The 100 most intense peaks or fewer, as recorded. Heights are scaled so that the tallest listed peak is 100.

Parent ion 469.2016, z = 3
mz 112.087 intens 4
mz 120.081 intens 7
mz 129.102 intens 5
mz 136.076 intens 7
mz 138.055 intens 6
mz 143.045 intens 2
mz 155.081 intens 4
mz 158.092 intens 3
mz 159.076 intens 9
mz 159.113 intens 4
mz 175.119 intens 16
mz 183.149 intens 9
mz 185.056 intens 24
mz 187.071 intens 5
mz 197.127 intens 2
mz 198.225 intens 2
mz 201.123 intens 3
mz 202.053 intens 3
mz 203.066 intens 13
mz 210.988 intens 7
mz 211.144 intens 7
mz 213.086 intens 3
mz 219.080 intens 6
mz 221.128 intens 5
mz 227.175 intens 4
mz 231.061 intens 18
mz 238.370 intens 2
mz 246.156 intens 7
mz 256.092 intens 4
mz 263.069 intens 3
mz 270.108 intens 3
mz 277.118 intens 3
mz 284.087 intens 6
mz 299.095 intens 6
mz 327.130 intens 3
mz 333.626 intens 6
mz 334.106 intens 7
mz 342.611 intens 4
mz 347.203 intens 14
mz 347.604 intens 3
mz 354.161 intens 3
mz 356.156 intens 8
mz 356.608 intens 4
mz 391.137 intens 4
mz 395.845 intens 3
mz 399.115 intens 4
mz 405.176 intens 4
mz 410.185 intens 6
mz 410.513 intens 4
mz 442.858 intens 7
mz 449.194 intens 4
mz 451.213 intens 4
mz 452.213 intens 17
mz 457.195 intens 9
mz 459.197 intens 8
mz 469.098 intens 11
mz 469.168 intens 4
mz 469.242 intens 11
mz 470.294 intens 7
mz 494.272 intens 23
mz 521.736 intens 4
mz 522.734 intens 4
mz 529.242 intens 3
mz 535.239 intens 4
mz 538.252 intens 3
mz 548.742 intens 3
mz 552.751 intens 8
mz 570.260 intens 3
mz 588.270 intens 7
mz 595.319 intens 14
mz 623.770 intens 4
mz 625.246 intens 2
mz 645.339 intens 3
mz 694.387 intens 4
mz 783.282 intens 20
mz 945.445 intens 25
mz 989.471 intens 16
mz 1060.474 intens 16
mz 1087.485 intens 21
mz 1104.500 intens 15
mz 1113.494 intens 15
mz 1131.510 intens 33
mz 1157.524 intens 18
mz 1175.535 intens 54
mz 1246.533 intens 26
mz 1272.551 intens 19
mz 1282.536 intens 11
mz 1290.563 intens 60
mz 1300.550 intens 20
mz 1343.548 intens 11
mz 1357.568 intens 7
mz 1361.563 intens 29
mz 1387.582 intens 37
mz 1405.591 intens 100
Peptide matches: unknown
Precursor neutral mass: 1404.583 Da

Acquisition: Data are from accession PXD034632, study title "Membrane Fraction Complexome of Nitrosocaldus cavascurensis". The specimen is from Candidatus Nitrosocaldus cavascurensis. The study investigates the subunit composition of the archaeal ammonia monooxygenase (AMO) complex using blue-native PAGE complexome profiling of membrane protein complexes. This dataset covers the thermophilic ammonia-oxidizing archaeon Nitrosocaldus cavascurensis, grown as a bioreactor batch culture; selected gel bands from one membrane preparation were analysed by mass spectrometry. Sample details: material: cell membrane fraction; medium: freshwater medium with 1 mM ammonium chloride and 1 mM pyruvate; setting: bioreactor batch culture at 68 °C, pH 7.0; extract: n-dodecyl-beta-D-maltoside solubilized membrane proteins, blue-native PAGE gel bands. Peptides were generated by digestion with trypsin. MS instrument: Q Exactive HF. Processing: isotope clusters collapsed and converted to charge 1; other peaks left as measured.